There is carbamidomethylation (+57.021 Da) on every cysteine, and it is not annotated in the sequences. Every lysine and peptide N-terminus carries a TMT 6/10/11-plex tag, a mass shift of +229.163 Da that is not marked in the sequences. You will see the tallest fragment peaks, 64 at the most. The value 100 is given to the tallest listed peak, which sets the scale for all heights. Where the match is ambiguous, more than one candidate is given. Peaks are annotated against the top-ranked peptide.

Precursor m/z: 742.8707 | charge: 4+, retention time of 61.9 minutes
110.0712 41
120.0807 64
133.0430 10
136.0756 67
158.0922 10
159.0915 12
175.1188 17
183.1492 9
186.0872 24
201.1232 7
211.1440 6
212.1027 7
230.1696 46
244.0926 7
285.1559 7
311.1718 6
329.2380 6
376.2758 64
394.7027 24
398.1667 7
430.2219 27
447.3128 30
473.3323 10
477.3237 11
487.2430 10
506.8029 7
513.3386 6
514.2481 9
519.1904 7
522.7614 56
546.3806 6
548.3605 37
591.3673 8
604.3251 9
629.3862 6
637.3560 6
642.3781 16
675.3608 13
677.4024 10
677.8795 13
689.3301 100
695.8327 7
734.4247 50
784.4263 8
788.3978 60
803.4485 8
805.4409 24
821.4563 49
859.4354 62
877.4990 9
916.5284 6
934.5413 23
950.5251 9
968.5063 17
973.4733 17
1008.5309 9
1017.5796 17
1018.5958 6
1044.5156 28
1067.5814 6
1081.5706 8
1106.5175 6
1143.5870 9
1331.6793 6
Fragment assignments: y1 at 376.2758, y2 at 447.3128, y3 at 548.3605, y4 at 677.4024, y5 at 734.4247, y6 at 821.4563, y7 at 934.5413, y8 at 1081.5706, b5 at 689.3301, b6 at 788.3978, b7 at 859.4354, b8 at 973.4733, b9 at 1044.5156, b10 at 1143.5870, y6-H2O at 803.4485, y7-H2O at 916.5284, y8-CH4SO at 1017.5796, internal AN-CO at 158.0922, internal AN at 186.0872, internal LS at 201.1232, internal DGA at 244.0926, internal VAN at 285.1559, Imm-C(cam) at 133.0430, tag ion at 230.1696
Candidate: AEGSDVANAVLDGADCIM[Oxidation]LSGETAK
ID confidence: confident, 99%
Molecular formula: C117[13C]8H208N30[15N]2O46S2
Calculated mass: 2967.4571 Da
Mass error: -1.1 ppm
Organism: Mus musculus
Order not shown by the fragments: A1-D5, L11-I17

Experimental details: The sample was prepared from Mus musculus. Sample conditions: strain: C57BL/6N; sex: male and female mixed in TMT set. The protein sample was treated with trypsin for digestion. Mass spectrometer Orbitrap Exploris 240, fragmentation HCD.